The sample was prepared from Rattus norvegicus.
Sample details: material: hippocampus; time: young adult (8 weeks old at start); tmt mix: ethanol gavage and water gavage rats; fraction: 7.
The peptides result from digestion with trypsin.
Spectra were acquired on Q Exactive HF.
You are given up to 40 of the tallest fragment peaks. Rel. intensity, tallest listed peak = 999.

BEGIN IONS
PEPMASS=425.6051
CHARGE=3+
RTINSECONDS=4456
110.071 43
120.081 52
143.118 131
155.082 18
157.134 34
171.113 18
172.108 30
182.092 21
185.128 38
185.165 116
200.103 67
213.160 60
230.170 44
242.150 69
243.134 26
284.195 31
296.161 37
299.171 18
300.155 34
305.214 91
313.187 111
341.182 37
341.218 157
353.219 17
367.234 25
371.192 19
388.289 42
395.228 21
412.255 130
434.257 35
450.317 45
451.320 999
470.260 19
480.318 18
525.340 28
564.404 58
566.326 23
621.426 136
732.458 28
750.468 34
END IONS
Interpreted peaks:
| m/z | ion |
|---|---|
| 143.118 | int. GL-CO |
| 157.134 | int. AL-CO |
| 171.113 | int. GL |
| 172.108 | int. QA-CO |
| 185.128 | int. AL |
| 185.165 | a_2 |
| 200.103 | int. QA |
| 213.160 | b_2 |
| 242.150 | int. LQ |
| 243.134 | int. LE |
| 300.155 | int. LEG |
| 305.214 | cleaved tag |
| 313.187 | int. LQA |
| 341.218 | b_3 |
| 371.192 | int. ALEG |
| 395.228 | b_4-NH3 |
| 412.255 | b_4 |
| 451.320 | y_1 |
| 525.340 | b_5 |
| 564.404 | y_2 |
| 621.426 | y_3 |
| 732.458 | y_4-H2O |
| 750.468 | y_4 |
Ranking: {"VLQALEGLK[TMTpro]": "99%"}
Calculated monoisotopic mass: 1273.7930 Da; Precursor error: +0.3 ppm; Share of listed intensity explained: 82%; Bonds covered: 7 of 8; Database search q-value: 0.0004